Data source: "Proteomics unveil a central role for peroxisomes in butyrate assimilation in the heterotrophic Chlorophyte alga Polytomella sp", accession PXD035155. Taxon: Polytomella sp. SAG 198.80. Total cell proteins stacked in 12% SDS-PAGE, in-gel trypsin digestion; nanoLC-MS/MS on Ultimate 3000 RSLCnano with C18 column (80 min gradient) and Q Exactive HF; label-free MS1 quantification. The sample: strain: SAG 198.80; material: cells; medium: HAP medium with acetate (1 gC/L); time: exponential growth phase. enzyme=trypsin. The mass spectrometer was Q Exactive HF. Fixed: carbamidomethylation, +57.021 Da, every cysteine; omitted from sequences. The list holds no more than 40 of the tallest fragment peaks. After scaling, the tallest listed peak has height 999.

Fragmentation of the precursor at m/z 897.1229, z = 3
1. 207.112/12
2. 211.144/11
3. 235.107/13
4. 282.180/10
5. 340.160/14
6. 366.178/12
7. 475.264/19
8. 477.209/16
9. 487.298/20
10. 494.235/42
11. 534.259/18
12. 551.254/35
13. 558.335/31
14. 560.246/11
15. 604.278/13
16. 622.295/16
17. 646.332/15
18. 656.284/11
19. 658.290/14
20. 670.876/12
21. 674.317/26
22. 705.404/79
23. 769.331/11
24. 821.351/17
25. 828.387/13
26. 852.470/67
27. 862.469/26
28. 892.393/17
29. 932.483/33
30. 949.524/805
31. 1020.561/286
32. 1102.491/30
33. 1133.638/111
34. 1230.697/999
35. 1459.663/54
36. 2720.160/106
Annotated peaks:
m/z 487.298: y4
m/z 558.335: y5 +A
m/z 705.404: y6 +F
m/z 852.470: y7 +F
m/z 949.524: y8 +P
m/z 475.264: y8 2+
m/z 1020.561: y9 +A
m/z 1133.638: y10 +L
m/z 1230.697: y11 +P
m/z 862.469: y16 2+
m/z 235.107: b2 +SF
m/z 1459.663: b15
m/z 560.246: b6-H2O
m/z 674.317: b7-NH3
m/z 821.351: b8-NH3
m/z 892.393: b9-NH3
m/z 1102.491: b12-H2O
m/z 207.112: a2
m/z 211.144: PL internal
m/z 282.180: PLA internal
m/z 340.160: PNQ internal
m/z 366.178: FFA internal
m/z 494.235: PGPNQ internal
Shortlist:
- SFANTGLM[Oxidation]AGPGPNQPLAPFFAALQR, probability 90%
Molecular formula: C122H185N33O34S
Calculated monoisotopic mass: 2688.3482 Da
Intensity explained: 90%
Bonds covered: 10 of 25
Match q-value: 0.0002
Observed mass: 2688.347 Da